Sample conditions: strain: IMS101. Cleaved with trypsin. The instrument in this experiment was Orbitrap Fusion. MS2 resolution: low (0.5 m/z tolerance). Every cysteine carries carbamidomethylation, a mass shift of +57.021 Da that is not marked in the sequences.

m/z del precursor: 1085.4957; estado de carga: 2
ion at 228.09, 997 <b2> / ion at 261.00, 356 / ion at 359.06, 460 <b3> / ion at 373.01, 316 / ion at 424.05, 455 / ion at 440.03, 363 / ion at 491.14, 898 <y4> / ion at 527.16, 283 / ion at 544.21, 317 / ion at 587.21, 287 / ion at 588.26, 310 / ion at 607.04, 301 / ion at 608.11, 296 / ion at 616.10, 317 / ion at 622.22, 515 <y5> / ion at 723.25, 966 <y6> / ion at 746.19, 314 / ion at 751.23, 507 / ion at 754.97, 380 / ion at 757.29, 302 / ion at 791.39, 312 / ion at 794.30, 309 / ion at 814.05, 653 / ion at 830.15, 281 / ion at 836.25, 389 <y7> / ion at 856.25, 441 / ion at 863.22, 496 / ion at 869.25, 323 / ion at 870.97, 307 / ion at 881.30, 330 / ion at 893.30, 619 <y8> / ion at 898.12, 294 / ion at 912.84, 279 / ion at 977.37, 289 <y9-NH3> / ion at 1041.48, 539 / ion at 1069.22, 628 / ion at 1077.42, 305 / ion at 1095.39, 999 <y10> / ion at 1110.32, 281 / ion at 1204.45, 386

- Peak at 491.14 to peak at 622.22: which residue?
  Observed 131.08, residue mass 131.04, matched to methionine (M).

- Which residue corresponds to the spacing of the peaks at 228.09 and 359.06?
  Observed difference: 130.97. Matching residue: methionine (M). Residue mass: 131.04.

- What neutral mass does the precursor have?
  The m/z less the proton mass (1.00728), all multiplied by 2, is 2168.977 Da.

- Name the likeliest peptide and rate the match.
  {"LNMEYFNYTTGLTMTNEK": 0.99}